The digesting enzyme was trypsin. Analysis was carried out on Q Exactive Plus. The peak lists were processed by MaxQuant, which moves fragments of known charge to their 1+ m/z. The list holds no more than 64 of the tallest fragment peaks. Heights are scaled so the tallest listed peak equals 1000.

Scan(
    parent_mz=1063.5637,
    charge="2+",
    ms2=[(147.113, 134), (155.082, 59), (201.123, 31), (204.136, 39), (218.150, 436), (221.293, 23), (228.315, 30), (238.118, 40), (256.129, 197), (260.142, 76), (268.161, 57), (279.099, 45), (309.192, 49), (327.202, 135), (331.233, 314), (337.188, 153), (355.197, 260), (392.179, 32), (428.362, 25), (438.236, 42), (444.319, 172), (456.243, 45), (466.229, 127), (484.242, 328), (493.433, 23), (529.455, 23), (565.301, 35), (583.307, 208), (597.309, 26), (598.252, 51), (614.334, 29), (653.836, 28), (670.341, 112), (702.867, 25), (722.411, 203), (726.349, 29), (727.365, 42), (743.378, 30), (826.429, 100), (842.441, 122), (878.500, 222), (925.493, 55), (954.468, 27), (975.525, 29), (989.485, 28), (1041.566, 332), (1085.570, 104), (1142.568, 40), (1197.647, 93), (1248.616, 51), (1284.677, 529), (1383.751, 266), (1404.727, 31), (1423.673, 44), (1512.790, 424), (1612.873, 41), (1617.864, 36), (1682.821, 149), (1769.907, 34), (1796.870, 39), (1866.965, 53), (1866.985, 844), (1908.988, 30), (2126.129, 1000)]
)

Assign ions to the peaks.
y1 +K 147.113
y2 +A 218.150
y3 +I 331.233
y4 +I 444.319
y6 +YD 722.411
y8 +GV 878.500
y9 +Y 1041.566
y11 +GV 1197.647
y12 +S 1284.677
y13 +V 1383.751
y14 +E 1512.790
y17 +GTV 1769.907
y18 +P 1866.985
b2 +KM 260.142
b6 614.334
b7 +E 743.378
b8 +V 842.441
b11 +SGV 1085.570
b12 +Y 1248.616
b14 +GV 1404.727
b14^2 702.867
b16 +YD 1682.821
b18 +II 1908.988
y2-17 201.123
y18-17^2 925.493
b6-17 597.309
b7-17 726.349
prec 2126.129
int. PG 155.082
int. PGT-18 238.118
int. PGT 256.129
int. YD 279.099
int. PGTV 355.197
int. YDI 392.179
int. PGTVE 484.242
int. PGTVEV 583.307

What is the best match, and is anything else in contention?
KMPGTVEVSGVYGVYDIIAK
Confidence: confident
Alternative assignments: n/a